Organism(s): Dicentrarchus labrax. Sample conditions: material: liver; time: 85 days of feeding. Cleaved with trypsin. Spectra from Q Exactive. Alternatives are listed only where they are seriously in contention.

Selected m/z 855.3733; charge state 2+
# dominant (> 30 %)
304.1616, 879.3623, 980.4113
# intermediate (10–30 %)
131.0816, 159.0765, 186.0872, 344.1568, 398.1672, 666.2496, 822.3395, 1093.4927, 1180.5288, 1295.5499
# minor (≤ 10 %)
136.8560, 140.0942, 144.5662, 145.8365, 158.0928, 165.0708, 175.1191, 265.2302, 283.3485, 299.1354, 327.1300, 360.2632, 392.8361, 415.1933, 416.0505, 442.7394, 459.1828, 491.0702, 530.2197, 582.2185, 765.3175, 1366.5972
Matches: {"SAANADSITGGVSC[Carbamidomethyl]DER": "almost certain, 99%"}
Molecular formula: C65H108N22O30S
Theoretical neutral mass: 1708.7322 Da
Mass error: -0.1 ppm
Backbone bonds with an ion: 12 of 16
Observed mass: 1708.732 Da
Stretches of unproven order: S1-A2, A3-N4, S13-D15
Explained peaks:
* 175.1191 = y1
* 304.1616 = y2
* 666.2496 = y5
* 765.3175 = y6
* 822.3395 = y7
* 879.3623 = y8
* 980.4113 = y9
* 1093.4927 = y10
* 1180.5288 = y11
* 1295.5499 = y12
* 1366.5972 = y13
* 159.0765 = b2
* 344.1568 = b4
* 415.1933 = b5
* 530.2197 = b6
* 158.0928 = y1-NH3
* 327.1300 = b4-NH3
* 398.1672 = b5-NH3
* 131.0816 = a2
* 186.0872 = internal-AN